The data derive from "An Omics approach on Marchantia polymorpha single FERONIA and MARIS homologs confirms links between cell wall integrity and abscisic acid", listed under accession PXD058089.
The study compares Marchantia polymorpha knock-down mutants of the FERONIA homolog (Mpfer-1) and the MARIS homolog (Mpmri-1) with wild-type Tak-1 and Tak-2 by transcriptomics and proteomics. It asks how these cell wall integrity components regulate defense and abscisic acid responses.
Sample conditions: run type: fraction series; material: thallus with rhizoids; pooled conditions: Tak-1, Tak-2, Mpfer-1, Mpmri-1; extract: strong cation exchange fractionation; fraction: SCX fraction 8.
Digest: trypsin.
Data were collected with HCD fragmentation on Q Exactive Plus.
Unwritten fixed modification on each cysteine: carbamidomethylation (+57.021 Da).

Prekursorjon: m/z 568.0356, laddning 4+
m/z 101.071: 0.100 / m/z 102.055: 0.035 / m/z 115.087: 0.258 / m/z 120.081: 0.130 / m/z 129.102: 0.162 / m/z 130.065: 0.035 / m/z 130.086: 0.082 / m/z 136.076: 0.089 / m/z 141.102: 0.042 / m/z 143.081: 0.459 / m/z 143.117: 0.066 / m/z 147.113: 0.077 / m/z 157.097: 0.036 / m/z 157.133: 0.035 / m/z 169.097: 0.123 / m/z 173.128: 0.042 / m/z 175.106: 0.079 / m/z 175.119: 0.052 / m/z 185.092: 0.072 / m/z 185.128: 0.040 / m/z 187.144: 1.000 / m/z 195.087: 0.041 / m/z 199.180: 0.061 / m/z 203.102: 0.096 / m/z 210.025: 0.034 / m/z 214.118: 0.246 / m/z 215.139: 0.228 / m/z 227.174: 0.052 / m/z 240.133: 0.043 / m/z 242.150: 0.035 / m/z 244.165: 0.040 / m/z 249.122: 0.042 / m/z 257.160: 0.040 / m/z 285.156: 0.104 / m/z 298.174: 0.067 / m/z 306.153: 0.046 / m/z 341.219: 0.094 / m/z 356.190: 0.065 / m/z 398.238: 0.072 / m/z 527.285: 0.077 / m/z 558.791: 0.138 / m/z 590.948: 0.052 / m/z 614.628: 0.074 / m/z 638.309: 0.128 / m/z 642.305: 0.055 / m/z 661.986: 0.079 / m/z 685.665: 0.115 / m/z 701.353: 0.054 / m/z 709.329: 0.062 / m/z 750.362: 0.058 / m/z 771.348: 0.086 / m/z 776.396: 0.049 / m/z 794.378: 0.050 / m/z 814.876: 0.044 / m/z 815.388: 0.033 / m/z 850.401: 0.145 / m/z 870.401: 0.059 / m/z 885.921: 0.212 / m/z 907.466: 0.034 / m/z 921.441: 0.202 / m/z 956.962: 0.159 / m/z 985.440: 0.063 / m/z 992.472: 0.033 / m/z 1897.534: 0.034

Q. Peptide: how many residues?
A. The peptide has 22 residues.

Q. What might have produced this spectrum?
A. TLAAAAAAEKEKEDVEDEGPPK
Confidence in the match: 99%

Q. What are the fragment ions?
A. {"a2": 187.144, "int. AA": 143.081, "int. AA-CO": 115.087, "int. AAA": 214.118, "b2": 215.139, "y16^2": 885.921, "y17^2": 921.441, "y1-H2O": 129.102, "y18^2": 956.962, "y15^2": 850.401, "y18^3": 638.309, "y20^3": 685.665, "int. AAAA": 285.156, "y3": 341.219, "y7": 771.348, "y1-NH3": 130.086, "y19^3": 661.986, "y5": 527.285, "y1": 147.113, "y17^3": 614.628, "y4": 398.238, "y9": 985.440, "y13^2": 750.362, "y6": 642.305, "y16^3": 590.948, "y14^2": 814.876, "y2": 244.165, "int. LA": 185.128, "immonium E": 102.055, "int. LA-CO": 157.133, "y19^2": 992.472}

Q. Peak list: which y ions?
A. y1, y2, y3, y4, y5, y6, y7, y9, y13, y14, y15, y16, y17, y18, y19 and y20.

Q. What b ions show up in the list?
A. b2.